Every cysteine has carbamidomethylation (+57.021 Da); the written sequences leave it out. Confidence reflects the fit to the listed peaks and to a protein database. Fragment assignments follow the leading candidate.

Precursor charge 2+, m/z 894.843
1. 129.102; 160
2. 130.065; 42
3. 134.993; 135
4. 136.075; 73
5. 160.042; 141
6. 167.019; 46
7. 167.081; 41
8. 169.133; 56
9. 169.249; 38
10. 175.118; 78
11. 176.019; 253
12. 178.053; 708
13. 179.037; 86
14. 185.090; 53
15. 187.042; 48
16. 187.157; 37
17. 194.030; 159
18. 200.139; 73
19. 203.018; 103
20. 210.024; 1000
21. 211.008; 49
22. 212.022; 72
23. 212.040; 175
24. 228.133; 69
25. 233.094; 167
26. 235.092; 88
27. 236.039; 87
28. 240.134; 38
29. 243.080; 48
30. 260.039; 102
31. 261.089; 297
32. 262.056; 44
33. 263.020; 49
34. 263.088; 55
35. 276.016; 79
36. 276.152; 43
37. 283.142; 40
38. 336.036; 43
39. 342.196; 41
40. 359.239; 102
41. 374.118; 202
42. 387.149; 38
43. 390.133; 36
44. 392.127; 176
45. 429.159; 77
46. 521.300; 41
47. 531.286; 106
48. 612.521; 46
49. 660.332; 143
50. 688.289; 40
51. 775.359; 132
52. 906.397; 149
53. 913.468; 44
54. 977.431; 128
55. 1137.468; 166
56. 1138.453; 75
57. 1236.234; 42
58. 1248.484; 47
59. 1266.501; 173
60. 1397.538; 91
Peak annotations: [(175.118, "y1"), (359.239, "y3"), (531.286, "y5"), (660.332, "y6"), (775.359, "y7"), (906.397, "y8"), (977.431, "y9"), (1137.468, "y10"), (1266.501, "y11"), (1397.538, "y12"), (261.089, "b2"), (392.127, "b3"), (1248.484, "y11-H2O"), (243.080, "b2-H2O"), (374.118, "b3-H2O"), (233.094, "a2"), (1138.453, "y10 iso1")]
Best candidate: EMMMECAMDEGDLAR - almost certain, 99%
Modifications: only the fixed ones; Chemical formula: C68H113N19O27S5; Calculated monoisotopic mass: 1787.6657 Da; Intensity explained: 33%; Bond coverage: 11 of 14; Protein match: DExH-box ATP-dependent RNA helicase DExH15 chloroplastic (ISE2, B9DFG3); Residues: 1114-1128; Neutral mass: 1787.671 Da

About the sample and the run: Organism of origin: Arabidopsis thaliana. Data acquired on Q Exactive.